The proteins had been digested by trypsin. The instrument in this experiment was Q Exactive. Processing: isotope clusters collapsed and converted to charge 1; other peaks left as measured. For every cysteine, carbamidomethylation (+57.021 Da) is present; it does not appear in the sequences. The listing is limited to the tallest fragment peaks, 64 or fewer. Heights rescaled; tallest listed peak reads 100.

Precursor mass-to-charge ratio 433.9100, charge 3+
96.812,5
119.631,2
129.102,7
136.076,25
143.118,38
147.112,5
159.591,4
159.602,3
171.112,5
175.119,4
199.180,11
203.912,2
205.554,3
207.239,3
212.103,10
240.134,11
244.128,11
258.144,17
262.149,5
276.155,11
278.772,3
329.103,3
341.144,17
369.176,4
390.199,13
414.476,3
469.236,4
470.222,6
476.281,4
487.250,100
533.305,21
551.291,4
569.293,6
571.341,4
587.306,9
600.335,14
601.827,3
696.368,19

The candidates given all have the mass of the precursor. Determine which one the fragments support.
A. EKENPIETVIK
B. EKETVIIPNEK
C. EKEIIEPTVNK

B, i.e. EKETVIIPNEK. The counts of b and y ions that match are 2 for A, 8 for B and 2 for C.

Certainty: very high, 99%
Annotated peaks: 129.102 [y1-H2O], 147.112 [y1], 212.103 [internal PN], 240.134 [b2-H2O], 244.128 [y4(2+)], 258.144 [b2], 276.155 [y2], 341.144 [internal PNE], 369.176 [b3-H2O], 390.199 [y3], 469.236 [y4-H2O], 470.222 [b4-H2O], 487.250 [y4], 569.293 [b5-H2O], 587.306 [b5], 600.335 [y5]